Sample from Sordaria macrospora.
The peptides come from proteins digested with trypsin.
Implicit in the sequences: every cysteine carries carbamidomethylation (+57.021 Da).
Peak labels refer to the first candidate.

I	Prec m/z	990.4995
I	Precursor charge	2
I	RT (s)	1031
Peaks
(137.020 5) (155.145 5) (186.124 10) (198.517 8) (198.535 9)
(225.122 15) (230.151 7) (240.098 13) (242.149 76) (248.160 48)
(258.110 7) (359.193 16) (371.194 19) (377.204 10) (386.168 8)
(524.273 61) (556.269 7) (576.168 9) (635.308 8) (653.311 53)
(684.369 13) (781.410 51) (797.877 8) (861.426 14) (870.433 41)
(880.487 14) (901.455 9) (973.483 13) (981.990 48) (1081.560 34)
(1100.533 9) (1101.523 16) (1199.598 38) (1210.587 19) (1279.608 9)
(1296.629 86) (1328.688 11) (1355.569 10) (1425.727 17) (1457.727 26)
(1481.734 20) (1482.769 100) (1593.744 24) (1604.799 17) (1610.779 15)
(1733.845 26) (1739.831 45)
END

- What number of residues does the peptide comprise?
  It contains 17 residues.

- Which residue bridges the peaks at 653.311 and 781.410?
  Observed difference: 128.099. Matching residue: lysine (K). Residue mass: 128.095.

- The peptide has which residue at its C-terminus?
  K, lysine.

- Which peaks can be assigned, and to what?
  248.160 -> y2+ +TK, 377.204 -> y3+ +E, 524.273 -> y4+ +F, 653.311 -> y5+ +E, 781.410 -> y6+ +K, 880.487 -> y7+ +V, 1296.629 -> y11+, 1481.734 -> y13+ +GK, 242.149 -> b2+ +LQ, 371.194 -> b3+ +E, 556.269 -> b5+ +QG, 684.369 -> b6+ +K, 1100.533 -> b10+, 1199.598 -> b11+ +V, 230.151 -> y2-H2O+, 359.193 -> y3-H2O+, 635.308 -> y5-H2O+, 1279.608 -> y11-NH3+, 861.426 -> y15-NH3++, 225.122 -> b2-NH3+, 981.990 -> precursor-NH3++, 186.124 -> internal GK, 240.098 -> internal QE-H2O, 258.110 -> internal QE, 386.168 -> internal QEQ

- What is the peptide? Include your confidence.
  #1 LQEQGKSEAEVKEFETK | near certain

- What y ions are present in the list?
  y2, y3, y4, y5, y6, y7, y11 and y13.

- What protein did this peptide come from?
  Translationally-controlled tumor protein homolog (SMACR_08885, A0A8S9A393), residues 99 to 115.

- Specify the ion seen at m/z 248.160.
  The peak at m/z 248.160 comes from y2+, that is, the last 2 residues (TK), charge 1+.